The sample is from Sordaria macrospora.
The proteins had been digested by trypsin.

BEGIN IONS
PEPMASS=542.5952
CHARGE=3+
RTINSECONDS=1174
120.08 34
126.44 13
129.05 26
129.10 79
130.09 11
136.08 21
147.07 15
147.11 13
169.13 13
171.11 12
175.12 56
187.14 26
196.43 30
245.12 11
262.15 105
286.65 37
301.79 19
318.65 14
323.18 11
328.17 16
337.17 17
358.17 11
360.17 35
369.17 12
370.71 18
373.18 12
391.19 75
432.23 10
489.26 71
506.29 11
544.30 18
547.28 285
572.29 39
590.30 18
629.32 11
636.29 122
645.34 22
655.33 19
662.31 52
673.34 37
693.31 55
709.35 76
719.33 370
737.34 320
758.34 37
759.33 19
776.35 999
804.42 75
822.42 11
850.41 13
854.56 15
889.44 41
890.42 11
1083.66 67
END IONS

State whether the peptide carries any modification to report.
Yes. Reportable: oxidation on M6.

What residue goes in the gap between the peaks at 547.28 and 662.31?
The two peaks differ by 115.03; this matches aspartate (D), residue mass 115.03.

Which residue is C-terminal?
Arginine [R].

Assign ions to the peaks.
175.12 → y1 +R
262.15 → y2 +S
391.19 → y3 +E
547.28 → y5 +GV
662.31 → y6 +D
719.33 → y7 +G
360.17 → y7 2+
776.35 → y8 +G
889.44 → y9 +L
489.26 → b5
636.29 → b6 +M(+15.99)
318.65 → b6 2+
737.34 → b7 +T
369.17 → b7 2+
850.41 → b8 +L
245.12 → y2-NH3
373.18 → y3-H2O
758.34 → y8-H2O
759.33 → y8-NH3
572.29 → b6-CH4SO
673.34 → b7-CH4SO
890.42 → b9-NH3
709.35 → a7
822.42 → a8
171.11 → int LG
120.08 → Imm-F

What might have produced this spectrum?
- FRGAGM(+15.99)TLGGDGVESR 99%

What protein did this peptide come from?
UBX domain-containing protein 1 (SMACR_03176, A0A8S8ZYP6), residues 191 to 206.